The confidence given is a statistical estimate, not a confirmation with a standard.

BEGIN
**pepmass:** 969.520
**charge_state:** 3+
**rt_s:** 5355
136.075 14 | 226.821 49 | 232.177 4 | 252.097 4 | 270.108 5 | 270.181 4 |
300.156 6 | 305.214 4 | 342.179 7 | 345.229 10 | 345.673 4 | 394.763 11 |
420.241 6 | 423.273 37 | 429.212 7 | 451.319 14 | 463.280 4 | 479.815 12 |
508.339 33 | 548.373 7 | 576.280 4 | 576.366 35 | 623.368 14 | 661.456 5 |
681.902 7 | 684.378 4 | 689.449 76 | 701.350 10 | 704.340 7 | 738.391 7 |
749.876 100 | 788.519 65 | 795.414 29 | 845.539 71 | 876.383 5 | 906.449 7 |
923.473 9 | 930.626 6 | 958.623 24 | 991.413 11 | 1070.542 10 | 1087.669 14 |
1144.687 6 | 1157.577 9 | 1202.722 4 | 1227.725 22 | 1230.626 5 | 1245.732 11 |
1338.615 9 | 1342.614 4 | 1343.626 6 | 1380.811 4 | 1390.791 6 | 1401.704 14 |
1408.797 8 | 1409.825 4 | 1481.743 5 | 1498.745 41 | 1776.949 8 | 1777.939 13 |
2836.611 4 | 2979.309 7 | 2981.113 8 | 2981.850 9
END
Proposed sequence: [TMTpro]-GTLLVGLEGTYPPFSFQGDDGK[TMTpro]
Est. probability: 99%
PTMs: a TMTpro tag on the N-terminus and a TMTpro tag on K22
Molecular formula: C121[13C]14H206N26[15N]4O40
Theoretical neutral mass: 2905.5359 Da
Bond coverage: 19 of 21
Residues whose order the peaks leave open: G1-T2, P13-F14
Annotation:
immonium Y	136.075
int. LVG	270.181
int. GLE	300.156
intact tag	305.214
int. PPF	342.179
int. PPFS	429.212
y1	451.319
b2	463.280
y2	508.339
a3	548.373
int. PPFSF	576.280
b3	576.366
y3	623.368
a4	661.456
b4	689.449
y10++	701.350
int. PPFSFQ	704.340
y4	738.391
y11++	749.876
b5	788.519
y5	795.414
b6	845.539
y6-NH3	906.449
y6	923.473
a7	930.626
b7	958.623
y7	1070.542
b8	1087.669
b9	1144.687
y8	1157.577
b10-H2O	1227.725
b10	1245.732
b11-H2O	1390.791
y10	1401.704
b11	1408.797
y11	1498.745

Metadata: enzyme=trypsin. The measurements were made on Orbitrap Fusion Lumos.